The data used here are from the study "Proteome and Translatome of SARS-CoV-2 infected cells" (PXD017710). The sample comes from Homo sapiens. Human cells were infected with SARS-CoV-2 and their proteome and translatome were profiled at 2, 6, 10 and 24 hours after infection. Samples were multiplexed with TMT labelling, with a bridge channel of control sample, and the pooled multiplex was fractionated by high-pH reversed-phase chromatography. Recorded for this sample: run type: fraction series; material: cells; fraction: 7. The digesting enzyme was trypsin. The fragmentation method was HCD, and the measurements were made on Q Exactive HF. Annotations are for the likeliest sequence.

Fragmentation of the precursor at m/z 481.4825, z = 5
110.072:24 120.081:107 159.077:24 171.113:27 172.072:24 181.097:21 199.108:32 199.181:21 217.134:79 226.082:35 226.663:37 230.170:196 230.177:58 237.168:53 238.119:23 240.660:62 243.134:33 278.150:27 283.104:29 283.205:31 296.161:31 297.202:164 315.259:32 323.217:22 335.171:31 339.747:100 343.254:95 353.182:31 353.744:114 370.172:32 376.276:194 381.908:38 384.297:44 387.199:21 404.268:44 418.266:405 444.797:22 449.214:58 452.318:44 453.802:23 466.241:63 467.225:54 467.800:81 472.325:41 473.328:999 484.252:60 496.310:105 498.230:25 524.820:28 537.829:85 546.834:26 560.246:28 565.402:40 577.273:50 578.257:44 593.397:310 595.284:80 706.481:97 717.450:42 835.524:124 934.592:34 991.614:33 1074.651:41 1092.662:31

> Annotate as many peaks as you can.
y1 376.276, y2 473.328, y2²⁺ 237.168, y4 717.450, b1 343.254, b2²⁺ 240.660, b3 593.397, b3²⁺ 297.202, b4 706.481, b4²⁺ 353.744, b5 835.524, b5²⁺ 418.266, b6 934.592, b6²⁺ 467.800, b7 991.614, b7²⁺ 496.310, b8 1092.662, b8²⁺ 546.834, b8-H2O 1074.651, b8-H2O²⁺ 537.829, a1 315.259, a2 452.318, a3 565.402, internal GT 159.077, internal TP-CO 171.113, internal GN 172.072, internal TP-H2O 181.097, internal TP 199.108, internal IE 243.134, internal TPP-H2O 278.150, internal TPP 296.161, internal GTPP 353.182, internal PTGN 370.172, internal PPTGN 467.225, internal PTGNQ 498.230, internal PPTGNQ 595.284, imm(H) 110.072, imm(F) 120.081, tag ion 230.170

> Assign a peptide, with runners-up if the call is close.
(tmt)-LHIIEVGTPPTGNQPFPK(tmt) (confidence 99%)

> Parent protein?
Clathrin heavy chain 1 (CLTC, Q00610), residues 228 to 245.

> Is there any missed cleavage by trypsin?
No.

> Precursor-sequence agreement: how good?
Calculation gives m/z 481.4818, hence an error of +1.4 ppm.

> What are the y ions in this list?
y1, y2 and y4.